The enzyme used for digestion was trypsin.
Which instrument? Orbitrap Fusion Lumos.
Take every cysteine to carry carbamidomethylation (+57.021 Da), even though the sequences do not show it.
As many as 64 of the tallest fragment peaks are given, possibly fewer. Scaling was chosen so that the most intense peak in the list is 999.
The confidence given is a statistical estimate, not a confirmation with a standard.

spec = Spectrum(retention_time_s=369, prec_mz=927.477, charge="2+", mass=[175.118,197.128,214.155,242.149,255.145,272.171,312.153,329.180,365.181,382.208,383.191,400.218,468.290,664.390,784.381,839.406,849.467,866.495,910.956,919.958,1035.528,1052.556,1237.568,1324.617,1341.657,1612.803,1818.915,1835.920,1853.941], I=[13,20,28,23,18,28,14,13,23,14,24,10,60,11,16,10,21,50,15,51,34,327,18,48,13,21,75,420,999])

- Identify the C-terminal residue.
  Arginine, symbol R.

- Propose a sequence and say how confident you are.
  QLSALSSDGEGQGRPVPR (firm)

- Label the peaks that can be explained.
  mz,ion
175.118,y1
214.155,a2
242.149,b2
255.145,y2-NH3
272.171,y2
312.153,b3-NH3
329.180,b3
382.208,b4-H2O
383.191,b4-NH3
400.218,b4
468.290,y4
664.390,y6-NH3
784.381,b8-H2O
849.467,y8-NH3
866.495,y8
1035.528,y10-NH3
1052.556,y10
1324.617,y13-NH3
1341.657,y13
1612.803,y16
1853.941,precursor